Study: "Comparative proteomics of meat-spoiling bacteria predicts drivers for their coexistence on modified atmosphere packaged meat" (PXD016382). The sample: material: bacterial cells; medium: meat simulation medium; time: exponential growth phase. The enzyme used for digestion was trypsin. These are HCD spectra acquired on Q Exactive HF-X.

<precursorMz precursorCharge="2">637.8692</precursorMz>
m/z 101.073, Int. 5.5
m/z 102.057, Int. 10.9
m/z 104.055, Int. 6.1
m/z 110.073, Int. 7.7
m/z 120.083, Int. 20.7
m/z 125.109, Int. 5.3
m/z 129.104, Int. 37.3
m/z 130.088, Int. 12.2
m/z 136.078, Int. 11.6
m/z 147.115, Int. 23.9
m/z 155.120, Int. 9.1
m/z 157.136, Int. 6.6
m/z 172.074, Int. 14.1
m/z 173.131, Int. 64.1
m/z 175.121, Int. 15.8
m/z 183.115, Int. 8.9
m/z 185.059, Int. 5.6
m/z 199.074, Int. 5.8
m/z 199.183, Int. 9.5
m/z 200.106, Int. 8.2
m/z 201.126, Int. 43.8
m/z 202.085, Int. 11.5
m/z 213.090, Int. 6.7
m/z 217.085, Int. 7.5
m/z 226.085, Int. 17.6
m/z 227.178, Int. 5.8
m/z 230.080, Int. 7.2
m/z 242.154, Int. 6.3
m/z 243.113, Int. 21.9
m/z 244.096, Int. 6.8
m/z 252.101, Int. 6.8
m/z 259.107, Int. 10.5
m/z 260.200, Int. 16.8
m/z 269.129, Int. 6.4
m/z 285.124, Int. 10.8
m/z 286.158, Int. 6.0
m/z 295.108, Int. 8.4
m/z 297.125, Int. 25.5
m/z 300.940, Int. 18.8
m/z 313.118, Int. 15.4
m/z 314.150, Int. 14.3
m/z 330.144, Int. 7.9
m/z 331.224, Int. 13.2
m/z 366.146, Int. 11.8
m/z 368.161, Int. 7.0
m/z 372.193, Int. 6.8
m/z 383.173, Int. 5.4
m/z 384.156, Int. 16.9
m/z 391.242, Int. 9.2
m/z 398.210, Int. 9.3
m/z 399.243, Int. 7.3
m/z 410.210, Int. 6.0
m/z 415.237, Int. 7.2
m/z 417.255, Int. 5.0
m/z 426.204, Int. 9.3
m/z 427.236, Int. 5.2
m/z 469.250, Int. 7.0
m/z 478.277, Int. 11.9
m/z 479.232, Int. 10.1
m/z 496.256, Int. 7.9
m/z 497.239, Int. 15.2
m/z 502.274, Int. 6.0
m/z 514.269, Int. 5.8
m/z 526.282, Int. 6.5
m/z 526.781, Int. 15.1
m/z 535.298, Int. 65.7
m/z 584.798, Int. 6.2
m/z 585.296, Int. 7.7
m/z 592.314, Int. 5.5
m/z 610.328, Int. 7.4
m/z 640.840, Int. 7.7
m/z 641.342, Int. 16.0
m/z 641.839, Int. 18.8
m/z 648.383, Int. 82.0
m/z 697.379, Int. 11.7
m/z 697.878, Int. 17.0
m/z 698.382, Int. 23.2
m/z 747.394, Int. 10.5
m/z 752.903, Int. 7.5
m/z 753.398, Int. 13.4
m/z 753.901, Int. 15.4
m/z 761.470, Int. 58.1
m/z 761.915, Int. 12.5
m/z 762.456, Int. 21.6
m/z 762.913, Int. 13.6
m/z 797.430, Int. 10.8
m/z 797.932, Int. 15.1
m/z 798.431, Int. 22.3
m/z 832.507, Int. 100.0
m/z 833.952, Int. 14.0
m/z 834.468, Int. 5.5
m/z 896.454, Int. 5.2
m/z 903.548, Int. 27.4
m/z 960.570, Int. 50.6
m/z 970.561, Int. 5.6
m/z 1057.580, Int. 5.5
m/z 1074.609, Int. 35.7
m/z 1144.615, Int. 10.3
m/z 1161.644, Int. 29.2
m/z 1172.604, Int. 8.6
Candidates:
- LSNGAAILGSMLK: 99%
Modified residues: none
Calculated monoisotopic mass: 1273.7064 Da
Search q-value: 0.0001
Stretches of unproven order: none
Peak annotations: imm. M (104.055); y1-H2O (129.104); y1-NH3 (130.088); y1 (147.115); int. NG (172.074); a2 (173.131); b2-H2O (183.115); int. IL-CO (199.183); int. GAA (200.106); b2 (201.126); int. SN (202.085); int. IL (227.178); int. NGA (243.113); int. SNG (259.107); y2 (260.200); int. NGAA (314.150); int. SNGA (330.144); b4 (372.193); y3 (391.242); b5-NH3 (426.204); y4 (478.277); b6-H2O (496.256); b6-NH3 (497.239); b6 (514.269); y5 (535.298); b7-NH3 (610.328); y6 (648.383); y7 (761.470); y8 (832.507); y9 (903.548); y10 (960.570); y11-NH3 (1057.580); y11 (1074.609); y12-NH3 (1144.615); y12 (1161.644)